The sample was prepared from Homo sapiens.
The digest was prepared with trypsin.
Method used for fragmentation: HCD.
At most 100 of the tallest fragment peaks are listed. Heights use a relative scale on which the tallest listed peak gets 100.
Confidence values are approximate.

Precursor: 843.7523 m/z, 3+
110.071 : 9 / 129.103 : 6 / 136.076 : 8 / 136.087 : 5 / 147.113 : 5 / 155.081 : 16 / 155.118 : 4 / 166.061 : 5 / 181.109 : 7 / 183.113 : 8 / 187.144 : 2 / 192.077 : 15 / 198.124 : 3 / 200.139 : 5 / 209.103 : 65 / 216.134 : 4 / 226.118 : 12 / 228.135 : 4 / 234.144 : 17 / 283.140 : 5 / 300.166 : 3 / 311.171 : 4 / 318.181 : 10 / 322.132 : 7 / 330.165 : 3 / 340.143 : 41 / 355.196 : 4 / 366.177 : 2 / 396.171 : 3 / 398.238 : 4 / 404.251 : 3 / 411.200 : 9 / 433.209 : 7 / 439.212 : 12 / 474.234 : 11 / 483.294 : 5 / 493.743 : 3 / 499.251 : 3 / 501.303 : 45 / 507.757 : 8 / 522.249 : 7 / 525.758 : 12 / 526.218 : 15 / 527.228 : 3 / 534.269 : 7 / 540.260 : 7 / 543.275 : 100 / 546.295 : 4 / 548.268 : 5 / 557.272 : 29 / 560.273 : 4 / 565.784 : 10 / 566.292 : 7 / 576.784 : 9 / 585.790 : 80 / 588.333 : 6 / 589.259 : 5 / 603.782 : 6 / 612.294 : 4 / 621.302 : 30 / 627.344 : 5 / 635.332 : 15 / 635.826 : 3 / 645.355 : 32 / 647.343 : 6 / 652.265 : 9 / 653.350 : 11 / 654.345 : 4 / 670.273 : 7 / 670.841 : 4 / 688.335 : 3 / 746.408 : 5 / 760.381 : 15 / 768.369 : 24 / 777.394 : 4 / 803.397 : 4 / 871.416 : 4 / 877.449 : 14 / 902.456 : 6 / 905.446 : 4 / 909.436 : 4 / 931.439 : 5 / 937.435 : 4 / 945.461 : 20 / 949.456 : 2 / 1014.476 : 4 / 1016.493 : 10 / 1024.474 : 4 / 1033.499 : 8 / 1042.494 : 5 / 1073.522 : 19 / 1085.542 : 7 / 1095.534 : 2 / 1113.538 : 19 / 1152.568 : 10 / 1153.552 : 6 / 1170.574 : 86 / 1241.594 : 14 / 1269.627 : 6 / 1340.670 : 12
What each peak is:
* 147.113 = y1 +K
* 234.144 = y2 +S
* 404.251 = y4 +GL
* 501.303 = y5 +P
* 588.333 = y6 +S
* 645.355 = y7 +G
* 760.381 = y8 +D
* 945.461 = y10 +GQ
* 1016.493 = y11 +A
* 1073.522 = y12 +G
* 1170.574 = y13 +P
* 585.790 = y13^2
* 209.103 = b2 +AH
* 340.143 = b3 +M
* 439.212 = b4 +V
* 540.260 = b5 +T
* 768.369 = b7 +LD
* 931.439 = b8 +Y
* 1014.476 = b20^2
* 129.103 = y1-18
* 216.134 = y2-18
* 483.294 = y5-18
* 627.344 = y7-18
* 871.416 = y9-17
* 1152.568 = y13-18
* 1153.552 = y13-17
* 576.784 = y13-18^2
* 322.132 = b3-18
* 522.249 = b5-18
* 1113.538 = b10-18
* 557.272 = b10-18^2
* 1241.594 = b11-18
* 621.302 = b11-18^2
* 1340.670 = b12-18
* 670.841 = b12-18^2
* 181.109 = a2
* 155.081 = int. PG
* 200.139 = int. VQ-28
* 226.118 = int. PGA
* 228.135 = int. VQ
* 283.140 = int. PGAG
* 330.165 = int. TLD
* 355.196 = int. SPGL
* 411.200 = int. PGAGQ
* 110.071 = imm H
* 136.076 = imm Y
Call: AHMVTLDYTVQVPGAGQDGSPGLSK isolated at M+1 (90%)
Mods: none
Monoisotopic mass: 2527.2377 Da
Explained intensity: 64%
Bond coverage: 17 of 24
Protein: Glycine N-methyltransferase (GNMT, Q14749)
Measured neutral mass: 2528.235 Da (M+1 peak)
Order not fixed by the main ion series: A1-H2, L6-D7, T9-V12, G16-Q17, G22-L23